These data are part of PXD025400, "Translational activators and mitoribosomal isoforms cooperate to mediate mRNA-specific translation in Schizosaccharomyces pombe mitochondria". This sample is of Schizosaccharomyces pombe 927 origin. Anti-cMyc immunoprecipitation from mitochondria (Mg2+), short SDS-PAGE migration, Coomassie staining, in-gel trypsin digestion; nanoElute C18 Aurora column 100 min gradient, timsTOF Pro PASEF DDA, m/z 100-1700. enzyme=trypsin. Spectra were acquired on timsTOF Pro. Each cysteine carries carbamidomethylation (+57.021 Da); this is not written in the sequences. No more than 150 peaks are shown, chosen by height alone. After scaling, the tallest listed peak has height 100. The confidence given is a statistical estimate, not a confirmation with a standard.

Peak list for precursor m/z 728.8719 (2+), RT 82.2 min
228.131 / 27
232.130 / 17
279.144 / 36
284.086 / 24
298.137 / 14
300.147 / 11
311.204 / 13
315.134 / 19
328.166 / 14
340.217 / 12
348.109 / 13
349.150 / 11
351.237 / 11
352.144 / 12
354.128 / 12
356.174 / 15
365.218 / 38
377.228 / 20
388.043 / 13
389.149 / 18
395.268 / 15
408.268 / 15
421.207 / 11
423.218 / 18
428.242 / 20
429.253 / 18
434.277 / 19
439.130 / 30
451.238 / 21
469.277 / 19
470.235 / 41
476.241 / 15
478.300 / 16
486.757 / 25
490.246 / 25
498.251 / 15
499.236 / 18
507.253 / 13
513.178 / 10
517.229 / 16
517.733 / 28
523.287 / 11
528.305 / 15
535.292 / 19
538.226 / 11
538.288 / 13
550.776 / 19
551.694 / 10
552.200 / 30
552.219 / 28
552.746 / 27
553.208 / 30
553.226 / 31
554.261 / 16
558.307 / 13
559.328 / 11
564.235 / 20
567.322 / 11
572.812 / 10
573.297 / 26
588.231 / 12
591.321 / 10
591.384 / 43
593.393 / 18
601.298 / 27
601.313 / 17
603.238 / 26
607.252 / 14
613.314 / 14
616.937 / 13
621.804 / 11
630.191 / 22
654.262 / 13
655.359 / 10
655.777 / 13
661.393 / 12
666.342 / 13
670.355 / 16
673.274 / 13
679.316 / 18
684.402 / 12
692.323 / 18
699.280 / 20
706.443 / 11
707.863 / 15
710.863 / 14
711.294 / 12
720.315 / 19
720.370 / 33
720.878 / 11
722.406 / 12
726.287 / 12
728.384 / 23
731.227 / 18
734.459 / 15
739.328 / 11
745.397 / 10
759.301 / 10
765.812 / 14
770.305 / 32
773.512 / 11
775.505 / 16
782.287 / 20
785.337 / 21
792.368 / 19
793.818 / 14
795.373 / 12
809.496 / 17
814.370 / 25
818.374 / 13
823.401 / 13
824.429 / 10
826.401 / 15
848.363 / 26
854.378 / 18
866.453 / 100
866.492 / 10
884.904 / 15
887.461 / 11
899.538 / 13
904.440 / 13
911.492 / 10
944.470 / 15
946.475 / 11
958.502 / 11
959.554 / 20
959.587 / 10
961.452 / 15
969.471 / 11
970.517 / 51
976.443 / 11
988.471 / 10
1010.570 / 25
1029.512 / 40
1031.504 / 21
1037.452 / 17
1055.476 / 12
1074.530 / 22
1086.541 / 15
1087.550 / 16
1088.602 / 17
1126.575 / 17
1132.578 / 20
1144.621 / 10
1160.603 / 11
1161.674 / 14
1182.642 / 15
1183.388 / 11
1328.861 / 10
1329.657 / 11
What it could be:
#1 QSVIYCDLIFAK	very likely
Monoisotopic mass: 1455.7432 Da; Backbone bonds with an ion: 5 of 11; Protein match: Uncharacterized membrane protein C61.05 (SPCC61.05, O94349); Residues: 69-80; Neutral mass: 1455.729 Da
Ion assignments: 365.218 = y3 +FAK, 478.300 = y4 +I, 591.384 = y5 +L, 866.453 = y7 +CD, 1029.512 = y8 +Y, 428.242 = b4, 591.321 = b5 +Y, 298.137 = b3-17, 573.297 = b5-18, 848.363 = b7-18, 961.452 = b8-18, 1074.530 = b9-18, 720.370 = parent-17^2